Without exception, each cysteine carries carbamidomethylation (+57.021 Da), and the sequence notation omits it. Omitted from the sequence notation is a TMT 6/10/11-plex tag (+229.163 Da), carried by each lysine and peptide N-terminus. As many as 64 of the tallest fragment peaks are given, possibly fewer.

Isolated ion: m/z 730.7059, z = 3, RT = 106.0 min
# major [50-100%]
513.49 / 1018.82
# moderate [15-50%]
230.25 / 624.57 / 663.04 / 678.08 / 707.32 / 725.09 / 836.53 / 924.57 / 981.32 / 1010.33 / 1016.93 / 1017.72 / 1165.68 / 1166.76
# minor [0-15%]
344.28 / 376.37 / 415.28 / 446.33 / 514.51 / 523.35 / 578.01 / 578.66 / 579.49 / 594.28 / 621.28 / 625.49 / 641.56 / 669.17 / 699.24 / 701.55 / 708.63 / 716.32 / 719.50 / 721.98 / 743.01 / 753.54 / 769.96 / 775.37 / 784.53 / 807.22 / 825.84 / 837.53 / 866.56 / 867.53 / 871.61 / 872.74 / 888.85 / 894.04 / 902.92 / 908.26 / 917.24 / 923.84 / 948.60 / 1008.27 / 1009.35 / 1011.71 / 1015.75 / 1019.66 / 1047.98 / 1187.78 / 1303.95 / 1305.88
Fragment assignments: y1 at 376.37, y2 at 523.35, y3 at 624.57, y4 at 753.54, y5 at 866.56, y7++ at 578.01, y9++ at 678.08, y11++ at 807.22, y12++ at 888.85, b1 at 344.28, b2 at 415.28, b4 at 707.32, b5 at 836.53, b8 at 1187.78, b8++ at 594.28, b9++ at 663.04, b10++ at 719.50, b13++ at 908.26, precursor-H2O+++ at 725.09, y3 isotope at 625.49, b5 isotope at 837.53, y5 isotope at 867.53
First choice: NAYEESLEHLETFK, carrying a sodium ion in place of a proton (+21.982 Da) at an undetermined site (0.90)

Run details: Taxonomy: Mus musculus. Sample details: strain: Diversity Outbred; material: heart; mixed in run: 10 mice of ages 6, 12 and 18 months, both sexes. Proteolysis was carried out with trypsin. How were the spectra acquired? On Orbitrap Fusion, using CID. MS2 resolution: low (0.5 m/z tolerance).